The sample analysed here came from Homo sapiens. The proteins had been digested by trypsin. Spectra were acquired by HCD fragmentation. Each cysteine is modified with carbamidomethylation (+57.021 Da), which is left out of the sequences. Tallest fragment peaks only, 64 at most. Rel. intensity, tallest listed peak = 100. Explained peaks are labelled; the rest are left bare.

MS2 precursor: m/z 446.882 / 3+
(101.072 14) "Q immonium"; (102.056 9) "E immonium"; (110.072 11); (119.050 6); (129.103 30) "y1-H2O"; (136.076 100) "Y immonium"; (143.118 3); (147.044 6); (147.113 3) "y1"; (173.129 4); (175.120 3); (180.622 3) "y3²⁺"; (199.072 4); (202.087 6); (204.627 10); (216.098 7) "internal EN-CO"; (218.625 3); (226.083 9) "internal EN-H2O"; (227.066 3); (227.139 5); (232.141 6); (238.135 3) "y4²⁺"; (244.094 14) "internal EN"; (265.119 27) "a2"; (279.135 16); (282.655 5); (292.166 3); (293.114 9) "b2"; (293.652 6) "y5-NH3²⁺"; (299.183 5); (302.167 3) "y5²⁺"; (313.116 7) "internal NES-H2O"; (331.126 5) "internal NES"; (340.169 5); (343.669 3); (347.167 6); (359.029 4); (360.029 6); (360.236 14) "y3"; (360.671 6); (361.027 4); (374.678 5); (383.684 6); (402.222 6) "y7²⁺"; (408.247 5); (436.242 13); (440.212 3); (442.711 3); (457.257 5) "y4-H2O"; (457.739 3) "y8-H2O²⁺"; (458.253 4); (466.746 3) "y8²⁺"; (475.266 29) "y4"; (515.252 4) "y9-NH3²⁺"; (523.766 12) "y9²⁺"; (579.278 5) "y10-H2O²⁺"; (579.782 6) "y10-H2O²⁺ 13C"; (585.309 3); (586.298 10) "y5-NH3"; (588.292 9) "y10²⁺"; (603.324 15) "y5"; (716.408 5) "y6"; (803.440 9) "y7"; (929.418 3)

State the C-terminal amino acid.
K (lysine).

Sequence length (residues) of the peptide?
It contains 11 residues.

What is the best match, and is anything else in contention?
YENESLQN(deam)GRK [99%]

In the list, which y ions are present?
y1, y3, y4, y5, y6, y7, y8, y9 and y10.

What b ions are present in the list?
b2.

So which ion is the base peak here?
m/z 136.076: Y immonium, the immonium ion of tyrosine.

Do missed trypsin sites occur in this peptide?
Yes: after R10 (1 in all).